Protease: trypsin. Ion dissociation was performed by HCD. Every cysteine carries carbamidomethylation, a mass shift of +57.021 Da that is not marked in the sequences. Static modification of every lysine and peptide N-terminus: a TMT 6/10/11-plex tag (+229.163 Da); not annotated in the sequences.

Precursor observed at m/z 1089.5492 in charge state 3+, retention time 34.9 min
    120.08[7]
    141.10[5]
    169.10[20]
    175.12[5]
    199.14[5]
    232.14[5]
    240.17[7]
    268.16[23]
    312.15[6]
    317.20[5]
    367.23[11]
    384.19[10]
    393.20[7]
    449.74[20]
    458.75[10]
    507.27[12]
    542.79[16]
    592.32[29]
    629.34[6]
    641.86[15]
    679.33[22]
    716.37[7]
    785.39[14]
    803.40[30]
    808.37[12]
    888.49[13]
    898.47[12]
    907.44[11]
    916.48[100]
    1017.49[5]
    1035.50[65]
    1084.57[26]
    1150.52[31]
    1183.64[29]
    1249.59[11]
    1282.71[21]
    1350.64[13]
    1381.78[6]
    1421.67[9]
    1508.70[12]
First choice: SPSQSSLPAVVVETFSATVN[Deamidated]GAVEGSTTTGR
Confidence: 0.99
Formula: C136[13C]4H229N36[15N]O52; Share of listed intensity explained: 81%
Fragment annotation:
y1 +R: 175.12
y2 +G: 232.14
y7: 679.33
y8 +E: 808.37
y9 +V: 907.44
y11 +GA: 1035.50
y12 +N[Deamidated]: 1150.52
y13 +V: 1249.59
y14 +T: 1350.64
y15 +A: 1421.67
y16 +S: 1508.70
b1 +S: 317.20
b4 +PSQ: 629.34
b5 +S: 716.37
b6 +S: 803.40
b7 +L: 916.48
b9 +PA: 1084.57
b10 +V: 1183.64
b11 +V: 1282.71
b12 +V: 1381.78
y11-H2O: 1017.49
b6-H2O: 785.39
b7-H2O: 898.47
a7: 888.49
internal PA-CO: 141.10
internal PA: 169.10
internal VV: 199.14
internal PAV: 268.16
internal PAVV: 367.23
F immonium: 120.08